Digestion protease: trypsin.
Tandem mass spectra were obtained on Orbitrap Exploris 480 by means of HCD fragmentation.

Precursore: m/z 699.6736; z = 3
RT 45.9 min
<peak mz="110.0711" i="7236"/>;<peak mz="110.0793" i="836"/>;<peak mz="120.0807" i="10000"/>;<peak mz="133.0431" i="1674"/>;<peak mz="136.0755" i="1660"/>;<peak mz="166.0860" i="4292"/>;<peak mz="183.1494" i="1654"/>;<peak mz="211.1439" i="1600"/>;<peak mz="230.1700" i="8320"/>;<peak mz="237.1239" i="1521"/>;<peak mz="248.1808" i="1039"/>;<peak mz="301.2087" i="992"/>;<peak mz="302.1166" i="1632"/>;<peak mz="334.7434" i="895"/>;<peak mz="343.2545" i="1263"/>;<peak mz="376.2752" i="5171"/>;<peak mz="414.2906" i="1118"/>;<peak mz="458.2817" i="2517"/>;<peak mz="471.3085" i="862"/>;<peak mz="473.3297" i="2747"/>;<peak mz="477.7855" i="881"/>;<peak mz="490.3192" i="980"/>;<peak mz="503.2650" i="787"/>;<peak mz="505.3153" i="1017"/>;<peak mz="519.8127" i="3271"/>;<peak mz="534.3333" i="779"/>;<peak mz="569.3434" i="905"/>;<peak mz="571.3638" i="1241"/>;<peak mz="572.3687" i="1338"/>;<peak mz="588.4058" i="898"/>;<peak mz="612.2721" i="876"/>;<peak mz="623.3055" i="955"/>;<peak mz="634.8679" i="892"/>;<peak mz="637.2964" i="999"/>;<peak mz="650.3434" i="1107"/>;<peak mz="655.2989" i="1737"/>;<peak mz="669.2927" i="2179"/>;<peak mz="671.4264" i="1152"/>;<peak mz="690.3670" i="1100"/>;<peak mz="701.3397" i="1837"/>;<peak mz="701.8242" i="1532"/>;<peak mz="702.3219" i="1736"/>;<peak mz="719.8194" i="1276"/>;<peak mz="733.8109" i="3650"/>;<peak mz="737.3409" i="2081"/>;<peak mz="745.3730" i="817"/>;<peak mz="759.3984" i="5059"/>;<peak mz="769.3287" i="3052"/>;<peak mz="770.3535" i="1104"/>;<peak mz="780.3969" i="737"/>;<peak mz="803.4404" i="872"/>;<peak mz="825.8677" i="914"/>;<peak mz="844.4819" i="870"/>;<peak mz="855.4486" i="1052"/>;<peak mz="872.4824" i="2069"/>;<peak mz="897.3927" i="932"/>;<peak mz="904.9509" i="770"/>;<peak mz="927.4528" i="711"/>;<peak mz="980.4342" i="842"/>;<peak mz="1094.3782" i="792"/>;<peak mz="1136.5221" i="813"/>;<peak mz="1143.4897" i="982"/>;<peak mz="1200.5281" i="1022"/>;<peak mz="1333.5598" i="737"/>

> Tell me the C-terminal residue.
Phenylalanine (F)

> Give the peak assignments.
* 166.0860 = y1 +F
* 237.1239 = y2 +A
* 503.2650 = b3 +[TMT6plex]-GDT
* 650.3434 = b4 +F
* 897.3927 = b6 +SC[Carbamidomethyl]
* 1143.4897 = b8 +M[Oxidation]V
* 1200.5281 = b9 +G
* 669.2927 = b10(2+) +H
* 733.8109 = b11(2+) +E
* 769.3287 = b12(2+) +A
* 825.8677 = b13(2+) +L
* 980.4342 = b7-64
* 1136.5221 = b9-64
* 110.0711 = imm H
* 120.0807 = imm F
* 133.0431 = imm C(cam)
* 230.1700 = intact tag

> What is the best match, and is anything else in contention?
[TMT6plex]-GDTFSC[Carbamidomethyl]M[Oxidation]VGHEALPLAF
Probability correct: 99%

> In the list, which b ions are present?
b3, b4, b6, b8, b9, b10, b11, b12 and b13.

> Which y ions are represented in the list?
y1 and y2.

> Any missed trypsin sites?
No missed cleavages.